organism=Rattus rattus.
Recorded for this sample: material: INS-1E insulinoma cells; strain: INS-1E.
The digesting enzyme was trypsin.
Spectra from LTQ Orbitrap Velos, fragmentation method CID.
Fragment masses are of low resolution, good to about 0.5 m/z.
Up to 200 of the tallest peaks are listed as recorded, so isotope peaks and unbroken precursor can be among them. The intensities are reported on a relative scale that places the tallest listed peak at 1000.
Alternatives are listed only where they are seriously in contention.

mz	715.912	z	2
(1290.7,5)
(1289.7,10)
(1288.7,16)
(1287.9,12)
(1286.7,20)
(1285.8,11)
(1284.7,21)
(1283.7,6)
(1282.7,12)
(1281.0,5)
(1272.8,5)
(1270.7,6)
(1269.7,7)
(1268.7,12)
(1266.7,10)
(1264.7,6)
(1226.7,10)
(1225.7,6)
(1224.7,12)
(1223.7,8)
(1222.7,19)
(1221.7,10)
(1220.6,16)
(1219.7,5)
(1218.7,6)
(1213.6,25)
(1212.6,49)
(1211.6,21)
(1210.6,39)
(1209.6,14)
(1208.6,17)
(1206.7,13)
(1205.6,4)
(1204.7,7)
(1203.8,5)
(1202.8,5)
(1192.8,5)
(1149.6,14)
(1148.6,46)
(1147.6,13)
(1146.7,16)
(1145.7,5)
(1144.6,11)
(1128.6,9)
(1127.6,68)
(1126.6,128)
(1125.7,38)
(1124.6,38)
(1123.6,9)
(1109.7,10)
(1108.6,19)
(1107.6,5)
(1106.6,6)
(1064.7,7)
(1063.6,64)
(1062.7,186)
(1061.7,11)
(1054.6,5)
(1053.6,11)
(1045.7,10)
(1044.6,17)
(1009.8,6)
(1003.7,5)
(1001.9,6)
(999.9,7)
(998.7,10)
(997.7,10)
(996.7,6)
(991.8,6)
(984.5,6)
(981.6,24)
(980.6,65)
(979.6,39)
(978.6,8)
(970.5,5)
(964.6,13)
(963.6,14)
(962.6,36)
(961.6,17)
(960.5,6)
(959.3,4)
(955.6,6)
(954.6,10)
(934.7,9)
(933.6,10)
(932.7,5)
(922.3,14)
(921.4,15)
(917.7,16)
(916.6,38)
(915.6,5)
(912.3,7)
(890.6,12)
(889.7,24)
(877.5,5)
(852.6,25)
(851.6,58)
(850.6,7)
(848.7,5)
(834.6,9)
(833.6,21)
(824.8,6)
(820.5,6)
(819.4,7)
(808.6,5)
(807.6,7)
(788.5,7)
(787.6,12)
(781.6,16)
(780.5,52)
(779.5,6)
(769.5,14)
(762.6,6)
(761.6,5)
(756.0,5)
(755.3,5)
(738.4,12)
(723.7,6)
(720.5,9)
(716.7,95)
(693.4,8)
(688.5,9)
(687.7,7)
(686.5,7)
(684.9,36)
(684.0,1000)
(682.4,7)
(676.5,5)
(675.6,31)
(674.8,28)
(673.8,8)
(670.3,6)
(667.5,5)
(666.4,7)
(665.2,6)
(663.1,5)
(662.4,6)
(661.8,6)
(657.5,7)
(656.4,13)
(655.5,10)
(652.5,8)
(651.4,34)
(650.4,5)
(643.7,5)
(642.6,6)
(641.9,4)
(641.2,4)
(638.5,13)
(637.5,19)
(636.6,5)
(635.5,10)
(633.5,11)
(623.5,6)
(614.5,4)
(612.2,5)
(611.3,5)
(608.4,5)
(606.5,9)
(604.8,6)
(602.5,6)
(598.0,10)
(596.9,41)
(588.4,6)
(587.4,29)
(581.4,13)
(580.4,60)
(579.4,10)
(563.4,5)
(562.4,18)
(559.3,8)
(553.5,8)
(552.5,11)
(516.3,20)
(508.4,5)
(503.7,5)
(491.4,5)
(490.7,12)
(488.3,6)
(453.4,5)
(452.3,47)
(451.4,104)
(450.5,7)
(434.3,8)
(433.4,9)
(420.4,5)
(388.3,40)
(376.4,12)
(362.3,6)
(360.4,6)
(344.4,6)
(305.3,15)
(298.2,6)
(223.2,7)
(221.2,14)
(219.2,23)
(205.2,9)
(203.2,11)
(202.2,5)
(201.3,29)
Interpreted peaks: [(451.4, "y1 +K[iTRAQ8plex]"), (780.5, "y4 +SIE"), (979.6, "y6 +QA"), (452.3, "b1 +[iTRAQ8plex]-M[Oxidation]"), (651.4, "b3 +QA"), (980.6, "b6 +SIE"), (675.6, "y3-H2O"), (453.4, "b1+i"), (652.5, "b3+i"), (676.5, "y3-H2O+i"), (781.6, "y4+i"), (981.6, "b6+i")]
Top candidate: [iTRAQ8plex]-M[Oxidation]QASIEK[iTRAQ8plex] (prob. 90%)
Explained intensity: 10%
Cleavages seen: 3 of 6
Protein match: Nucleophosmin (Npm1, P13084)
Precursor neutral mass: 1429.809 Da